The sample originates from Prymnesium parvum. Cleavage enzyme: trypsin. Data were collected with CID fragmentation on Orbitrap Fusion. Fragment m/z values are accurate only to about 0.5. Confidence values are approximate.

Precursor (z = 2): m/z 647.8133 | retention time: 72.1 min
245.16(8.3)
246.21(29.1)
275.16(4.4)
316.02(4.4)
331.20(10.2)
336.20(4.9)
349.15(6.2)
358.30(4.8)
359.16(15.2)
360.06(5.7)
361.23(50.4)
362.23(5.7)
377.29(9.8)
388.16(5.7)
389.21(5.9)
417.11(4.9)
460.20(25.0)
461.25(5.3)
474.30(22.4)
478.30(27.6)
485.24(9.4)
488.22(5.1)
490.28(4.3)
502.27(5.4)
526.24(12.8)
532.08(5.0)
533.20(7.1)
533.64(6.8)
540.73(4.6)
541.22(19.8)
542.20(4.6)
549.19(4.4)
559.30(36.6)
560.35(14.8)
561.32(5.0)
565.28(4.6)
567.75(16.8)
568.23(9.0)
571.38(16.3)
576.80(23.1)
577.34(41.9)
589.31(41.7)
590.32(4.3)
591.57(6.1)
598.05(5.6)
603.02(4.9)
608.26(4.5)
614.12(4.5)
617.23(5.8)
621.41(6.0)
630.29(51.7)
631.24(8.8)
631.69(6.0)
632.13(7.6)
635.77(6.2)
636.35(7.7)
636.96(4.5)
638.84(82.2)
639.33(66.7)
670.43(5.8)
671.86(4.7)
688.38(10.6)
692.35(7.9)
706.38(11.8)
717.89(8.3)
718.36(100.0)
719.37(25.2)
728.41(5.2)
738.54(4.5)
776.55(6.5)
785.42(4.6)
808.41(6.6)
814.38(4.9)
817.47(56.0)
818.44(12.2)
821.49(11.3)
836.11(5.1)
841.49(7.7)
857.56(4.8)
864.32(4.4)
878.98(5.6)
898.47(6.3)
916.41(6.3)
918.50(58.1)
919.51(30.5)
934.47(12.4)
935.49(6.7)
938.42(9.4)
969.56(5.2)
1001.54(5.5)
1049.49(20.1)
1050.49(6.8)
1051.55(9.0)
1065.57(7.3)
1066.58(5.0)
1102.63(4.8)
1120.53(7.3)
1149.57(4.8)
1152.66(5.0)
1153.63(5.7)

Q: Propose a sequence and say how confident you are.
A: AASFTVEDIDAR, probability 99%

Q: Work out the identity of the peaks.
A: 718.36 is y6, 638.84 is precursor-18^2, 918.50 is y8, 817.47 is y7, 361.23 is y3, 577.34 is b6, 589.31 is y5, 559.30 is b6-18, 919.51 is y8 isotope, 246.21 is y2, 478.30 is b5, 719.37 is y6 isotope, 460.20 is b5-18, 576.80 is y10^2, 474.30 is y4, 1049.49 is b10, 571.38 is y5-18, 359.16 is b4-18, 560.35 is b6-18 isotope, 934.47 is b9, 818.44 is y7 isotope, 706.38 is b7, 821.49 is b8, 688.38 is b7-18, 377.29 is b4, 1065.57 is y9, 1120.53 is b11, 1050.49 is b10 isotope, 935.49 is b9 isotope, 916.41 is b9-18, 349.15 is a4, 362.23 is y3 isotope, 1152.66 is y10, 1066.58 is y9 isotope, 1102.63 is b11-18, 590.32 is y5 isotope

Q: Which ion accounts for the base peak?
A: m/z: 718.36 | Ion: y6 | Description: the last 6 residues (EDIDAR), charge 1+